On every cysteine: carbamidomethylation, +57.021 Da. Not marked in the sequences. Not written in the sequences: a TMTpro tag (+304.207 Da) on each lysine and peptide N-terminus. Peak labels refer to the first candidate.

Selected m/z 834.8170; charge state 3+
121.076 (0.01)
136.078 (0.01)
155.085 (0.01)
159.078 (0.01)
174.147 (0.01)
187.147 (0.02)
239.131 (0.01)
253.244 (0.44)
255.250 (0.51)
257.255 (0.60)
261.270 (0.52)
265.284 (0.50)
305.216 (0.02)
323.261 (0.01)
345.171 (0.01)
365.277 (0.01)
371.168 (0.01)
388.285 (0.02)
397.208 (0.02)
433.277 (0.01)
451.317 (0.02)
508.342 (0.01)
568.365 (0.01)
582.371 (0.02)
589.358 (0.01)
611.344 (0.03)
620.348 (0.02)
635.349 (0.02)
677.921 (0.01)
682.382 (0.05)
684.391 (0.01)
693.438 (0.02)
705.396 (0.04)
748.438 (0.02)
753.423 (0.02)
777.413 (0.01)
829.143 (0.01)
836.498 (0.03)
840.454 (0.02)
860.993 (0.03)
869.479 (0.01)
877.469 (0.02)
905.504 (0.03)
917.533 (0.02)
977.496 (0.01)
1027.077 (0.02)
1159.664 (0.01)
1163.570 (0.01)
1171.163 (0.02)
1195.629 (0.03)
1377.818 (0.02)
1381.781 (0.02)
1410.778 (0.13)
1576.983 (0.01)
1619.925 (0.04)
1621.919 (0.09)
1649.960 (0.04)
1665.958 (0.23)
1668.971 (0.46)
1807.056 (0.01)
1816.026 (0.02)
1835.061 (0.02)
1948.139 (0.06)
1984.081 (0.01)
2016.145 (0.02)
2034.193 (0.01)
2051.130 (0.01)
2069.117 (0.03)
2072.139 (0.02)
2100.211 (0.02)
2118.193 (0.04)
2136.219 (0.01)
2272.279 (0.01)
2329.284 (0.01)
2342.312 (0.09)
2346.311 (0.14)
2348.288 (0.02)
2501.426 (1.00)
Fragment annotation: y1 +K = 451.32; y3 +LE = 693.44; b1 +Q = 433.28; b3 +AM = 635.35; b4 +L = 748.44; b5 +E = 877.47; b11++ = 905.50; y13-NH3++ = 1027.08; prec-NH3+++ = 829.14; cleaved tag = 305.22
Call: QAMLENASDIKLEK
Confidence: 90%
Formula: C91[13C]21H191N21[15N]6O33S; Monoisotopic mass: 2501.4345 Da; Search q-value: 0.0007; Precursor neutral mass: 2501.429 Da

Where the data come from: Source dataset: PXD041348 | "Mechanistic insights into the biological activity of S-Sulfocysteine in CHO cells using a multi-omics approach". Sample origin: Cricetulus griseus. Conditions of this sample: run type: fraction series; strain: CHO-K1 GS; material: cells; extract: tryptic peptides, high pH reversed-phase fraction; fraction: fraction 3. The protease here was trypsin. Instrument: timsTOF Pro.